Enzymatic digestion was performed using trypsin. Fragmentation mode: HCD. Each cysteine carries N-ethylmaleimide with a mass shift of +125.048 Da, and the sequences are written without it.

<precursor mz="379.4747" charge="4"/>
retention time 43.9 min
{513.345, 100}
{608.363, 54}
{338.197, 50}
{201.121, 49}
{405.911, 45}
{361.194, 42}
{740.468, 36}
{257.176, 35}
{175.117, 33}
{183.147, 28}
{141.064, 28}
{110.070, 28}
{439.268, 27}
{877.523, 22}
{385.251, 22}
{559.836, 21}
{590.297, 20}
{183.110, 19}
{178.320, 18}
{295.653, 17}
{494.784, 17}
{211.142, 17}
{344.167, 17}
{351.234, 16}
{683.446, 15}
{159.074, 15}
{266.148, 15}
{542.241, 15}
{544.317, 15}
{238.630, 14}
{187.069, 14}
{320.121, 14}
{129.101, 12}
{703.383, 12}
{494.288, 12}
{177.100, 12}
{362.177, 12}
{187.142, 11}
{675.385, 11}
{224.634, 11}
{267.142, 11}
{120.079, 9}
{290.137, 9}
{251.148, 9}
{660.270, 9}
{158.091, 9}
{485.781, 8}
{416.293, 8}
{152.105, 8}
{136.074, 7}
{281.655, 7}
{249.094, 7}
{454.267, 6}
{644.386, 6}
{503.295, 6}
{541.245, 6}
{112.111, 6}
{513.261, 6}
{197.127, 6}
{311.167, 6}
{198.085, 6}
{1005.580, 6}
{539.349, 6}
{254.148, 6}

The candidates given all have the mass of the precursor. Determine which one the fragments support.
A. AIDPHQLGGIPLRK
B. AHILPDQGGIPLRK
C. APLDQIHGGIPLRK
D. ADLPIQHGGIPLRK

Candidate D.

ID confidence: 0.99
Labelled peaks: 110.070 (imm. H) | 129.101 (y1-H2O) | 159.074 (a2) | 187.069 (b2) | 257.176 (y4^2) | 405.911 (y11^3) | 416.293 (y3) | 439.268 (y8^2) | 494.784 (y9-NH3^2) | 503.295 (y9^2) | 513.345 (y4) | 559.836 (y10^2) | 590.297 (int PIQHGG) | 608.363 (y11^2) | 683.446 (y6) | 740.468 (y7) | 877.523 (y8) | 1005.580 (y9)